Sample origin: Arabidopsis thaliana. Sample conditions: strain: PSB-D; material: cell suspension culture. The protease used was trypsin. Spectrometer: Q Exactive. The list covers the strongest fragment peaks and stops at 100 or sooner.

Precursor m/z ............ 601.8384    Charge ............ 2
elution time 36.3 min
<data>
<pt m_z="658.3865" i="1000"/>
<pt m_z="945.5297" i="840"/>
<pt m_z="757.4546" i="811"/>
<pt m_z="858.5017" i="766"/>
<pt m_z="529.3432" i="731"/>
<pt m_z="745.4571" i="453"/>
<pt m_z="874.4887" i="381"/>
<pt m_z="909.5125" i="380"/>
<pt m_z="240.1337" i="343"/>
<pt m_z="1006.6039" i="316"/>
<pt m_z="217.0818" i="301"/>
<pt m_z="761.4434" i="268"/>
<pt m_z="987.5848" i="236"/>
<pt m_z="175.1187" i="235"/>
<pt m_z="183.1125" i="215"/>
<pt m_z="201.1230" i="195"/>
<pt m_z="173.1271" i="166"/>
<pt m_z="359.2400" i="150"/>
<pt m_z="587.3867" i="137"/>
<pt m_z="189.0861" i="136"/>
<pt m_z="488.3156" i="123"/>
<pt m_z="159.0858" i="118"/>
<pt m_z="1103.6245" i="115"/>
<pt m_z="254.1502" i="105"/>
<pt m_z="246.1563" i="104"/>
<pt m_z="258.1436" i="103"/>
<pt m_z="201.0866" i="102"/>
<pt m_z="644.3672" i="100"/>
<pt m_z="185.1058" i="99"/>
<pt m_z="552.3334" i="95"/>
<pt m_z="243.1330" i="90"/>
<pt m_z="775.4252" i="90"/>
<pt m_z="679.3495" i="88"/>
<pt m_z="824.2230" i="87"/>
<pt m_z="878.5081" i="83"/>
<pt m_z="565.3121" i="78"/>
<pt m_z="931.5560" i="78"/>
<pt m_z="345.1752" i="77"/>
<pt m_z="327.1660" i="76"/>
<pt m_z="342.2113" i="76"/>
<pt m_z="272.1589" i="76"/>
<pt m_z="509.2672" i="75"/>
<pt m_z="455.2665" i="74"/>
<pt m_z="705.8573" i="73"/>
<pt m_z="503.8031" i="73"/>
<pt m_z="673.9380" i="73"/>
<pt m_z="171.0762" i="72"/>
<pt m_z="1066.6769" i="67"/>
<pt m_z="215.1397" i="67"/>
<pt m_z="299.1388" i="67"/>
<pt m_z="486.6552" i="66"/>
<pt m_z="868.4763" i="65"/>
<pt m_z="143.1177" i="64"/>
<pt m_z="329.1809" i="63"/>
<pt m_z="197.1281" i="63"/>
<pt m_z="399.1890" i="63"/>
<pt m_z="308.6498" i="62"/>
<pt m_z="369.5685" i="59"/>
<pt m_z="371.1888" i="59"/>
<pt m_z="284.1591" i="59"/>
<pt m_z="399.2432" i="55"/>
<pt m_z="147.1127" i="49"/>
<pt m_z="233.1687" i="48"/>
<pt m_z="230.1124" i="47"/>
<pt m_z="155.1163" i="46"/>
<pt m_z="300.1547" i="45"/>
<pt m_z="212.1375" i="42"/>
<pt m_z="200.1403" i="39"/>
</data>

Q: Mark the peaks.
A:
* 175.12 = y1 +R
* 246.16 = y2 +A
* 359.24 = y3 +L
* 529.34 = y5 +GI
* 658.39 = y6 +E
* 757.45 = y7 +V
* 858.50 = y8 +T
* 945.53 = y9 +S
* 258.14 = b3 +GSL
* 345.18 = b4 +S
* 342.21 = y3-NH3
* 240.13 = b3-H2O
* 327.17 = b4-H2O
* 171.08 = int(ST-H2O)
* 173.13 = int(SL-CO)
* 183.11 = int(SL-H2O)
* 189.09 = int(ST)
* 201.12 = int(SL)
* 300.15 = int(EGI)

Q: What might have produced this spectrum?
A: GSLSTVEGILAR
Confidence: confident

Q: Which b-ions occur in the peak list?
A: b3 and b4.

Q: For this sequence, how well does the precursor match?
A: Using the theoretical m/z of 601.8406, one obtains an error of -3.7 ppm.